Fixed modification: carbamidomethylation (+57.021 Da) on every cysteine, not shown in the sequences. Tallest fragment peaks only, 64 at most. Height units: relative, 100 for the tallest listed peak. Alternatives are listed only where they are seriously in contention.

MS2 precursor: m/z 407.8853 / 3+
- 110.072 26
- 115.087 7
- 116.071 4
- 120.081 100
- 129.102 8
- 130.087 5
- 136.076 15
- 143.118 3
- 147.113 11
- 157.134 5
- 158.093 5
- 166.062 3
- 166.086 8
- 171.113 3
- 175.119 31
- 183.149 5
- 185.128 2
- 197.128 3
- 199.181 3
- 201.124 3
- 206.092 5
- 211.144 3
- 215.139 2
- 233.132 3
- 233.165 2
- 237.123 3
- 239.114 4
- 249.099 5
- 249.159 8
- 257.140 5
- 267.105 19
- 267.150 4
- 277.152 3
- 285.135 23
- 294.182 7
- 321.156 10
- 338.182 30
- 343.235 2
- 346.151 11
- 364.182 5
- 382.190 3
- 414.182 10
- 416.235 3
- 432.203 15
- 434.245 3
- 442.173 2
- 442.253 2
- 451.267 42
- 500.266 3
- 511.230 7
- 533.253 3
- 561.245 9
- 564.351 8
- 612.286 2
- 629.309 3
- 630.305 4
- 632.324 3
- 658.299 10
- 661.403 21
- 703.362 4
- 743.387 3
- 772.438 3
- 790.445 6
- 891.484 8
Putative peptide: FFHEPLLYR, 99%
Modified residues: none; Elemental formula: C61H84N14O13; Precursor error: -0.1 ppm; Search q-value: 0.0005; Source protein: Intermembrane lipid transfer protein VPS13B isoform X1 (LOC118268317, A0A9R0F2I5); Protein positions: 206-214; Precursor neutral mass: 1220.634 Da; Order not fixed by the main ion series: F1-H3
Explained peaks: imm F = 120.081; y3 = 451.267; y1 = 175.119; y2 = 338.182; imm H = 110.072; internal FH = 285.135; y5 = 661.403; b3 = 432.203; imm Y = 136.076; b5 = 658.299; y2-17 = 321.156; b4 = 561.245; y4 = 564.351; internal FHEP = 511.230; y6 = 790.445; y1-17 = 158.093; internal FH-28 = 257.140; internal PL-28 = 183.149; a5 = 630.305; a2 = 267.150; y6-18 = 772.438; internal PL = 211.144; a4 = 533.253

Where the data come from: The study's record names Spodoptera frugiperda and Trichoplusia ni. Recorded for this sample: strain: Sf21; material: cells; extract: tryptic peptides, high pH reversed-phase prefractionated; method: MaxQuant Andromeda peak list, HCD FTMS. Protease: trypsin. Fragment m/z values are singly charged equivalents where a charge could be assigned, and as recorded otherwise.